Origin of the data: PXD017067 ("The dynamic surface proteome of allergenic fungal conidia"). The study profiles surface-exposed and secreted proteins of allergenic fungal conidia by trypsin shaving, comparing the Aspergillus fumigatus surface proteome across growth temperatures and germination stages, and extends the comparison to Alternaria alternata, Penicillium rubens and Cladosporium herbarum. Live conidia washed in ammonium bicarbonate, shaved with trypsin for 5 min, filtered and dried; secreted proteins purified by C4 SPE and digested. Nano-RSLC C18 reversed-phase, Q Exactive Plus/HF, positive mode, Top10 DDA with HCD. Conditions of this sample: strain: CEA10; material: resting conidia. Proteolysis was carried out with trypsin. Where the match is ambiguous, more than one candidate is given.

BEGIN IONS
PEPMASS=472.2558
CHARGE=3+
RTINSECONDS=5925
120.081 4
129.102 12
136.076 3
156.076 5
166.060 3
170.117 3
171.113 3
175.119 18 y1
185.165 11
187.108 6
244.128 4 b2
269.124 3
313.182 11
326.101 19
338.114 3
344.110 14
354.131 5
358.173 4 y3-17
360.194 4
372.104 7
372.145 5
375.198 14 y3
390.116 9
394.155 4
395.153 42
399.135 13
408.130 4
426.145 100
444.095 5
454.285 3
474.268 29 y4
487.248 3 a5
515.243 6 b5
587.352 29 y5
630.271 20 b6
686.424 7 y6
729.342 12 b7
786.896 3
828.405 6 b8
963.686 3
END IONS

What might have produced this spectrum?
KDDGVDVVLVAER [0.99]

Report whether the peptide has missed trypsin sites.
No cut occurred after K1, so the count is 1.